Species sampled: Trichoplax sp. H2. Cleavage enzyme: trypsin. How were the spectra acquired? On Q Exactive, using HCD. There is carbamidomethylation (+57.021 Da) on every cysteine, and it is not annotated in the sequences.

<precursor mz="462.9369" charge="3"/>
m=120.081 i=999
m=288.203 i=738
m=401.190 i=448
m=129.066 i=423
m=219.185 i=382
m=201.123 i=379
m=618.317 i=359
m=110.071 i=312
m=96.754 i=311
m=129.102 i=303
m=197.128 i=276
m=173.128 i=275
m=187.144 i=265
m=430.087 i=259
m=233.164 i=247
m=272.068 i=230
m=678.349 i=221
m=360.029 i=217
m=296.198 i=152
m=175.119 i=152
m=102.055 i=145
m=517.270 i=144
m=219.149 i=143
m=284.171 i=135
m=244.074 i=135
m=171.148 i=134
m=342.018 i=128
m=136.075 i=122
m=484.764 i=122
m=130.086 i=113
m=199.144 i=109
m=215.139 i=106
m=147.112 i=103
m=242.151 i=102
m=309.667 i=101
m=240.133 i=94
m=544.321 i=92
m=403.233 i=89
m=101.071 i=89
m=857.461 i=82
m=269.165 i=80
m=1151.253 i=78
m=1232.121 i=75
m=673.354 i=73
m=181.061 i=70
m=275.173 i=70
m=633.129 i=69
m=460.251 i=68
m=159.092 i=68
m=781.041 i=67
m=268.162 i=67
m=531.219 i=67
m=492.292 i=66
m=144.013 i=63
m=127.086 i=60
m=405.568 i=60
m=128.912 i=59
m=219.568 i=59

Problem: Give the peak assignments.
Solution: [(175.119, "y1 +R"), (288.203, "y2 +I"), (403.233, "y3 +D"), (517.270, "y4 +N"), (618.317, "y5 +T"), (309.667, "y5++"), (215.139, "b2 +IT"), (857.461, "y8-H2O"), (197.128, "b2-H2O"), (296.198, "b3-H2O"), (187.144, "a2")]

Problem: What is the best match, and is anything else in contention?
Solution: ITVVVGTVTNDIR - 0.99

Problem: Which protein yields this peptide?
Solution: Large ribosomal subunit protein uL15/eL18 domain-containing protein (TRIADDRAFT_52962, B3RMX6, Trichoplax adhaerens), residues 78 to 90.

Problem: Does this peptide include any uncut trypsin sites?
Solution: Zero.